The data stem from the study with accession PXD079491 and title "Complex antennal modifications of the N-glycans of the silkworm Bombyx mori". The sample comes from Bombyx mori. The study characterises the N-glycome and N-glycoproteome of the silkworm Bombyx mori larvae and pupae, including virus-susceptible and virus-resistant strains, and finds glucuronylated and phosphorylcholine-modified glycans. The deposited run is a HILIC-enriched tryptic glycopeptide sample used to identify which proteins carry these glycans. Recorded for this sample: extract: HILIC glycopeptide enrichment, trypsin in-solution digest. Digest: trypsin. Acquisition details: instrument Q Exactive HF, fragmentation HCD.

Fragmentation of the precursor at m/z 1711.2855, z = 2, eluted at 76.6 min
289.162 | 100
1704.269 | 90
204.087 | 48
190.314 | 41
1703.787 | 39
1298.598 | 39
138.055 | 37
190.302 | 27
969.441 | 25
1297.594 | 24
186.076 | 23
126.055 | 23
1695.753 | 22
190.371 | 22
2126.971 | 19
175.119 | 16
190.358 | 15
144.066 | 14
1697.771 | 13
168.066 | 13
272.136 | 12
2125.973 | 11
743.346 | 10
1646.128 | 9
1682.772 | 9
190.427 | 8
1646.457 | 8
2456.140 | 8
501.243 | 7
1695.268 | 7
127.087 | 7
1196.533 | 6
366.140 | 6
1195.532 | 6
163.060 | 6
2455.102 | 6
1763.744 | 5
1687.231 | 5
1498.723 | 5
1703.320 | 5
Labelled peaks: y(1) = 175.12 | y(2) = 289.16 | y(4) = 501.24 | y(6) = 743.35 | y(8) = 969.44 | y(10) = 1195.53 | b(11) = 1297.59 | y(2)-17 = 272.14 | y(15)-18 = 1695.75 | y(10) isotope = 1196.53
Sequence: (cam)-RPPYSQPGNQDISPGGGSPYNPEPENQPDNR, probability 25%; alternatively none of these, probability 75%
Observed mass: 3420.556 Da